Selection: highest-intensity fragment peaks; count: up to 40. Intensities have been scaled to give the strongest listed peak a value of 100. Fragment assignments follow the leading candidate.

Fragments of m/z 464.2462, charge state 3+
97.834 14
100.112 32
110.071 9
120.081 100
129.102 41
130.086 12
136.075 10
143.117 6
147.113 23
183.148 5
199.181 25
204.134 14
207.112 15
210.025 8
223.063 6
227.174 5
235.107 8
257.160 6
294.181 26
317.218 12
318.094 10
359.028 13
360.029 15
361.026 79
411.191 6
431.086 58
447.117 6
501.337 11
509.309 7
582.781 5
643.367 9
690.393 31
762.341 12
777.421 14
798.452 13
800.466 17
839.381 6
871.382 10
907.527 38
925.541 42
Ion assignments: {"147.113": "y1", "294.181": "y2", "762.341": "y6", "582.781": "y10(2+)", "227.174": "b2", "129.102": "y1-H2O", "130.086": "y1-NH3", "199.181": "a2", "110.071": "imm(H)", "120.081": "imm(F)"}
Sequence: LLTSTLHDTDFK
Est. probability: 90%
Next best: n/a
Modifications: none; Molecular formula: C62H99N15O21; Mass error: +2.0 ppm; Matched intensity: 33%; Backbone bonds with an ion: 4 of 11; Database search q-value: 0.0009; Precursor neutral mass: 1389.717 Da

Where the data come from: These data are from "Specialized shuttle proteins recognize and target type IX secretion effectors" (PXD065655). This sample is of Flavobacterium johnsoniae origin. Digestion was done with trypsin. The spectra were recorded on Q Exactive Plus. The software merged each recognised isotope cluster into one peak at charge 1.